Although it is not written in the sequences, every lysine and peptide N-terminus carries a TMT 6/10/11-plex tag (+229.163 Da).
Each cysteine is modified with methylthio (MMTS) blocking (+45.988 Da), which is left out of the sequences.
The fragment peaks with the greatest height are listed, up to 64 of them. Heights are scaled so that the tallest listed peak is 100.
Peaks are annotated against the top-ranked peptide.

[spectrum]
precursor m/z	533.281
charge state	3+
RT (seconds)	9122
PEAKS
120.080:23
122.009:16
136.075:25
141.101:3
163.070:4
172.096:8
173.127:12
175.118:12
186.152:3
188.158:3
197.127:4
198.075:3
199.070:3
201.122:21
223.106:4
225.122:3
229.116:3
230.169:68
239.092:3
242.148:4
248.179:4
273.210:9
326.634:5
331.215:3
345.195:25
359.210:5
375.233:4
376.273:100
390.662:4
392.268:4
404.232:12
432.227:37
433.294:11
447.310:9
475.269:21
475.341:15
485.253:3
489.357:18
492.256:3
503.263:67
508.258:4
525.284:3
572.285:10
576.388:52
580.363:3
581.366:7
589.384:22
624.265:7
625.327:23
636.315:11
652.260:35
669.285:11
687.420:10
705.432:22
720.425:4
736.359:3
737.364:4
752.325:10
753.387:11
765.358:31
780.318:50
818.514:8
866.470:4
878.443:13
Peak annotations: y(1) (376.273), y(2) (489.357), y(3) (576.388), y(4) (705.432), y(5) (818.514), b(1) (345.195), b(2) (432.227), b(3) (503.263), b(4) (652.260), b(5) (780.318), y(4)-H2O (687.420), b(3)-H2O (485.253), a(2) (404.232), a(3) (475.269), a(4) (624.265), a(5) (752.325), int SL-CO (173.127), int SL (201.122), int QL (242.148), whole tag (230.169)
Match: DSACQLESLK (99%)
Modifications: only the fixed ones
Elemental formula: C61[13C]8H118N14[15N]2O22S2
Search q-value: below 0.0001
Residues the ladder does not order: none

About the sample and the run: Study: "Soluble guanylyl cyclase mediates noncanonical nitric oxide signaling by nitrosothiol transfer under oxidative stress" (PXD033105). The study covers Mus musculus and Rattus norvegicus. The proteins underwent trypsin digestion. Instrument for these spectra: Q Exactive HF.